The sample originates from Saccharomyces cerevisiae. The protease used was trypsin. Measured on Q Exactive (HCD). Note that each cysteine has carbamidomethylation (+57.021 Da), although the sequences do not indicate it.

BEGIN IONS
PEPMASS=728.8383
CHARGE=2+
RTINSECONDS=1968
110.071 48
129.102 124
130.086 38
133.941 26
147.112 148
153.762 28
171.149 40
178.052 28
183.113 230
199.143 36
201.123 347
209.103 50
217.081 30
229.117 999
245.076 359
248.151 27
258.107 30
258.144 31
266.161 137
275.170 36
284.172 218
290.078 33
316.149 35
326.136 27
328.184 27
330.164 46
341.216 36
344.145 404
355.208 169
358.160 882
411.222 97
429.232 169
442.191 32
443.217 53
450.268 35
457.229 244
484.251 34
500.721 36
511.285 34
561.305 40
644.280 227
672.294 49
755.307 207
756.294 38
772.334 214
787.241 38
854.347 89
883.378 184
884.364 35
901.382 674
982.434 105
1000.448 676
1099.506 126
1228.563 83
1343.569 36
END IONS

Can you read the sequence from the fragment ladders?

Given a precursor m/z of 728.8383 and a charge of 2+, the neutral mass equals 1455.662 Da.

For the y series, read from the C-terminus and start from water plus a proton (19.018):
y1 147.112: +128.094 = K
y2 284.172: +137.060 = H
y3 355.208: +71.036 = A
y4 484.251: +129.043 = E
y5 644.280: +160.029 = C(+57.02)
y6 772.334: +128.054 = Q
y7 901.382: +129.048 = E
y8 1000.448: +99.066 = V
y9 1099.506: +99.058 = V
y10 1228.563: +129.057 = E
Last y ion to MH+: 228.11 = possibly D + L/I, or E + V, or M + P (order not shown)

Starting from a proton (1.007), the b series reads from the N-terminus:
b2 229.117: +228.110 = possibly D + L/I, or E + V, or M + P (order not shown)
b3 358.160: +129.043 = E
b4 457.229: +99.069 = V

So far the sequence reads [gap 228.110]EVVEQCEAHK, with masses in place of the unread parts.

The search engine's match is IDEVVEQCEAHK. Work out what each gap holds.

Gap 228.110 -> ID (228.111)
Total: 1455.666 Da calculated, 1455.662 Da from the precursor.

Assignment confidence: high, 99%
Interpreted peaks: 147.112: y1, 284.172: y2, 355.208: y3, 484.251: y4, 644.280: y5, 772.334: y6, 901.382: y7, 1000.448: y8, 500.721: y8(2+), 1099.506: y9, 1228.563: y10, 1343.569: y11, 672.294: y11(2+), 229.117: b2, 358.160: b3, 457.229: b4, 129.102: y1-18, 130.086: y1-17, 266.161: y2-18, 755.307: y6-17, 883.378: y7-18, 884.364: y7-17, 442.191: y7-18(2+), 982.434: y8-18, 201.123: a2, 330.164: a3, 429.232: a4, 171.149: internal VV-28, 199.143: internal VV, 209.103: internal AH, 217.081: internal DE-28, 245.076: internal DE, 258.107: internal EQ, 290.078: internal CE, 326.136: internal DEV-18, 328.184: internal EVV, 344.145: internal DEV, 110.071: Imm-H